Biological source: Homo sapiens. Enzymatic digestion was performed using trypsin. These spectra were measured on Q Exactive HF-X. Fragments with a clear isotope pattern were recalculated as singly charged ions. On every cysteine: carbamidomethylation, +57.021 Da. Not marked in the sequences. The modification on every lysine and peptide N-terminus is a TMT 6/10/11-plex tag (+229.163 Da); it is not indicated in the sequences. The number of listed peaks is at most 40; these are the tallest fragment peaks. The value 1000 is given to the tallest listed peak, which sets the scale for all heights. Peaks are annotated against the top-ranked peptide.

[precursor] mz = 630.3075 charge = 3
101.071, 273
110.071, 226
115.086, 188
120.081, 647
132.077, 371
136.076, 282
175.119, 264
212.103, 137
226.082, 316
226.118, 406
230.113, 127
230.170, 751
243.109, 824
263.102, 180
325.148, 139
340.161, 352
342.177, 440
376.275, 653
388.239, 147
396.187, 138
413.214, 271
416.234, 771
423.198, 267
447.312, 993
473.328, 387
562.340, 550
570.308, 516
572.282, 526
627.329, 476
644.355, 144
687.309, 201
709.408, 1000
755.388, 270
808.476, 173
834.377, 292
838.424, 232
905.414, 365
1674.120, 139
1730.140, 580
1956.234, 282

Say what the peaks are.
243.109: int. GGQ; 416.234: b2; 230.170: whole tag; 120.081: imm(F); 572.282: y4; 570.308: b4; 627.329: b5; 905.414: y7; 340.161: int. PGGQ; 834.377: y6; 136.076: imm(Y); 101.071: imm(Q); 755.388: b6; 175.119: y1; 838.424: b7-H2O; 687.309: y5; 388.239: a2; 212.103: int. PGG

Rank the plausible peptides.
GEPGGQTQAFDFYSR
Estimated confidence: confident, 99%

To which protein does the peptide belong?
Phenazine biosynthesis-like domain-containing protein (PBLD, P30039), residues 202 to 216.